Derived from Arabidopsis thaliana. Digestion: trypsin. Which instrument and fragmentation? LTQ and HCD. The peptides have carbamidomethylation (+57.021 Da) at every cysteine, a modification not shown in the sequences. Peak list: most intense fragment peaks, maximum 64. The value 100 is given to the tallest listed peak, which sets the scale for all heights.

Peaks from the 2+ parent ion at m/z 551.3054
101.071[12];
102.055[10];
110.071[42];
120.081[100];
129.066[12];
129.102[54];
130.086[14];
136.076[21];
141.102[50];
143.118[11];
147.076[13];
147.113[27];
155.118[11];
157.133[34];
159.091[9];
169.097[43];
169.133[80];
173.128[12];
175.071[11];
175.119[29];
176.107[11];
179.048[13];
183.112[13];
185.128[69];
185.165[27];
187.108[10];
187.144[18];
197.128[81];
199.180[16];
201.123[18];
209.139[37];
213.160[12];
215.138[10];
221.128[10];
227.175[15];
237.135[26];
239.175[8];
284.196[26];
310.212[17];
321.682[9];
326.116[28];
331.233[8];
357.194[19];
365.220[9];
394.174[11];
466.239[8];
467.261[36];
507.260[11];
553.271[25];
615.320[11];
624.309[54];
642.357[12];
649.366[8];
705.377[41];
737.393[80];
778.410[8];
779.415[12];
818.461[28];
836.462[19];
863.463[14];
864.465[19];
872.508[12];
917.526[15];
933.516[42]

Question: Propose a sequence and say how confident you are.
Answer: PAPVIASFSGR
Confidence: confident, 99%
Next best: nothing close

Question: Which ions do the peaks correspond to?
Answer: 175.119 -> y1, 466.239 -> y4, 553.271 -> y5, 624.309 -> y6, 737.393 -> y7, 836.462 -> y8, 933.516 -> y9, 467.261 -> y9++, 169.097 -> b2, 365.220 -> b4, 141.102 -> a2, 284.196 -> internal VIA, 310.212 -> internal PVI, 120.081 -> immonium F

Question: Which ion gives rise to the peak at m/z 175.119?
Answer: The m/z 175.119 peak is y1, meaning the last residue (R), charge 1+.

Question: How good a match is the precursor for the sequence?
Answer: m/z (calc) = 551.3062; error = -1.4 ppm.

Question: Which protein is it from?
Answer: Subtilisin-like protease SBT1.6 (SBT1.6, O49607), residues 478 to 488.

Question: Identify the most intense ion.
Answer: It is immonium F at m/z 120.081: the immonium ion of phenylalanine.